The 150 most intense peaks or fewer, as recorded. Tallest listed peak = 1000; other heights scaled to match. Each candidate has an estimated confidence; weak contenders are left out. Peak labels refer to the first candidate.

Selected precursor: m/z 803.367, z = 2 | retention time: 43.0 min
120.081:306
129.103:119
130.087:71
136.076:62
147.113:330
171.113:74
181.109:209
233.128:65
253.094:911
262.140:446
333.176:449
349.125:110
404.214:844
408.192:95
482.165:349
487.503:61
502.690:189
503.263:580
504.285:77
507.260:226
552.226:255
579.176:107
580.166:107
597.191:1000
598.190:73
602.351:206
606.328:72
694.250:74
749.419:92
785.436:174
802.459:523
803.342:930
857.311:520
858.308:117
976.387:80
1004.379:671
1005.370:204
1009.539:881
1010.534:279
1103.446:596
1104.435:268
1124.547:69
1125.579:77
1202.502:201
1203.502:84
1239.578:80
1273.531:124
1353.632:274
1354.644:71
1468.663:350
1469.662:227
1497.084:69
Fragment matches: 597.19 b5, 253.09 b2, 1009.54 y9, 404.21 y4, 1004.38 b8, 1103.45 b9, 857.31 b7, 333.18 y3, 262.14 y2, 1468.66 y13, 482.17 b4, 147.11 y1, 120.08 imm(F), 1010.53 y9 isotope, 1353.63 y12, 552.23 b9^2+, 1469.66 y13 isotope, 507.26 PYFV internal, 602.35 y6, 1202.50 b10, 502.69 b8^2+, 129.10 y1-18, 858.31 b7 isotope, 349.13 b3-18, 579.18 b5-18, 580.17 b5-17, 408.19 PYF internal, 749.42 y7, 1203.50 b10 isotope, 976.39 a8, 1239.58 y11, 171.11 VA internal, 694.25 b6, 598.19 b5 isotope, 606.33 PYFVV internal, 130.09 y1-17, 1354.64 y12 isotope, 136.08 imm(Y)
Peptide candidates:
1. HDNDDPYFVVAADK (99%)
PTMs: none
Calculated monoisotopic mass: 1604.7107 Da
Matched intensity: 76%
Bond coverage: 13 of 13
From protein: Uncharacterized protein (BruAb1_1798, Q57B70)
Residues: 896-909
Observed mass: 1604.719 Da
Order not fixed by the main ion series: none

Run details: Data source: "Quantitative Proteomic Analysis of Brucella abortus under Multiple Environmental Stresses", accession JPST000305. Sample origin: Brucella abortus. Sample details: strain: 104-M; material: cells. Digestion of the proteins employed trypsin. Instrument of acquisition: Q Exactive.